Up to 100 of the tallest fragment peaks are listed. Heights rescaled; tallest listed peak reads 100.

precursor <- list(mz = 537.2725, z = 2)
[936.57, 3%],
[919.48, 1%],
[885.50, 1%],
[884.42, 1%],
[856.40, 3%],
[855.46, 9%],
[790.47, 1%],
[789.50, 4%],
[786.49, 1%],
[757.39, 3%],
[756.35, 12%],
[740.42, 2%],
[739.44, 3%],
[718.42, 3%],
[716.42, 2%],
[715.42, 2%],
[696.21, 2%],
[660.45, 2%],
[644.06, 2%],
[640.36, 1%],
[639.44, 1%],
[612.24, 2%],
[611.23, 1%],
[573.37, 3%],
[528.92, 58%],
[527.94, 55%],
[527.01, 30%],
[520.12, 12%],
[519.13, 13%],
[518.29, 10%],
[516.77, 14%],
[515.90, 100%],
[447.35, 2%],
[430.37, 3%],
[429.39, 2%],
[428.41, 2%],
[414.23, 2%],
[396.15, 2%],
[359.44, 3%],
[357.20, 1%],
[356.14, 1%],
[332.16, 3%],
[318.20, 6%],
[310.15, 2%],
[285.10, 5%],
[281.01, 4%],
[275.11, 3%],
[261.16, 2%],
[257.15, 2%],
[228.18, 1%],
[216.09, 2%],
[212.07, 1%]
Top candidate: HFELGGDKK(+43.01)
Probability correct: 0.55
Other possibilities: HFELGGDK(+43.01)K (confidence 0.35)
The fragments leave the site open.
Fragment ions, taking the likeliest candidate:
  257.15 a2
  285.10 b2
  318.20 y2
  527.01 b4
  527.94 prec-H2O(2+)
  660.45 y6
  756.35 b7
  757.39 b7+i
  789.50 y7
  790.47 y7+i
  936.57 y8

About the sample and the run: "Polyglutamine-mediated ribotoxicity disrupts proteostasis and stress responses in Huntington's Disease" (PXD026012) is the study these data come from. The study covers Homo sapiens and Mus musculus. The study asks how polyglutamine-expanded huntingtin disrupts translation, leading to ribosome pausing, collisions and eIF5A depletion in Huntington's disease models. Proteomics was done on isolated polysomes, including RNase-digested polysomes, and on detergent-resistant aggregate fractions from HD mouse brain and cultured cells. Experimental condition: method: CID, ion trap MS/MS peak list (MaxQuant). Protein digestion was performed with trypsin. The fragment scans are low resolution (about ±0.5 m/z).